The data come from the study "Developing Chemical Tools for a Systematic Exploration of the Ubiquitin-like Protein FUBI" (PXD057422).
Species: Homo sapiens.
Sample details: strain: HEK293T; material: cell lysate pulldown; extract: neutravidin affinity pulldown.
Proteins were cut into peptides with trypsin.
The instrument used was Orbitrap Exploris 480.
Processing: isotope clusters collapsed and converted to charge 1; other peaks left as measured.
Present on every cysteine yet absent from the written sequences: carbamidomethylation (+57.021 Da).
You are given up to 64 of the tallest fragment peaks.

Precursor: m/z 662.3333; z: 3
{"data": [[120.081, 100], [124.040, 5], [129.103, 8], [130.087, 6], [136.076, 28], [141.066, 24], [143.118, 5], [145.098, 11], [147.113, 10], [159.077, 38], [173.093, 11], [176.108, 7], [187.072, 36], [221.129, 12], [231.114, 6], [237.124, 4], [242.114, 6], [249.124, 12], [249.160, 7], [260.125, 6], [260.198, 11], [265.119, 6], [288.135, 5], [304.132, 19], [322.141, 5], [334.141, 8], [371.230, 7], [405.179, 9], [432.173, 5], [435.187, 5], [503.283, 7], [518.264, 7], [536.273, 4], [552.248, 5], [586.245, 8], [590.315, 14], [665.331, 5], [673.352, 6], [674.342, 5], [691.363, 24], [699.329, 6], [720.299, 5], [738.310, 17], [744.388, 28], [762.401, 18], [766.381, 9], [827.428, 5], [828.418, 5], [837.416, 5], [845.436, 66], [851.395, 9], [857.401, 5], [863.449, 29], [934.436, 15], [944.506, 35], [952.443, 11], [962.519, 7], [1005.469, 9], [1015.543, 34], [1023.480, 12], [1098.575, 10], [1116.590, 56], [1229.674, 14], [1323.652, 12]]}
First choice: GEFTGTYITAVT(-h2o)ATSNEIK (confidence 0.75); or GEFTGTYIT(-h2o)AVTATSNEIK (confidence 0.10)
The peaks do not settle the modification site.
Protein match: Avidin (AVD, P02701) | Organism: Gallus gallus
Interpreted peaks (first sequence):
147.113 → y1
260.198 → y2
503.283 → y4
590.315 → y5
691.363 → y6
762.401 → y7
845.436 → y8
944.506 → y9
1015.543 → y10
1116.590 → y11
1229.674 → y12
187.072 → b2
334.141 → b3
435.187 → b4
129.103 → y1-H2O
130.087 → y1-NH3
371.230 → y3-H2O
673.352 → y6-H2O
674.342 → y6-NH3
744.388 → y7-H2O
827.428 → y8-H2O
828.418 → y8-NH3
1098.575 → y11-H2O
738.310 → b7-H2O
851.395 → b8-H2O
952.443 → b9-H2O
1023.480 → b10-H2O
159.077 → a2
145.098 → int TA-CO
173.093 → int TA
221.129 → int FT-CO
231.114 → int FT-H2O
237.124 → int TY-CO
242.114 → int TGT-H2O
249.124 → int FT
260.125 → int TGT
265.119 → int TY
304.132 → int GTY-H2O
322.141 → int GTY
432.173 → int TSNE
120.081 → imm. F
136.076 → imm. Y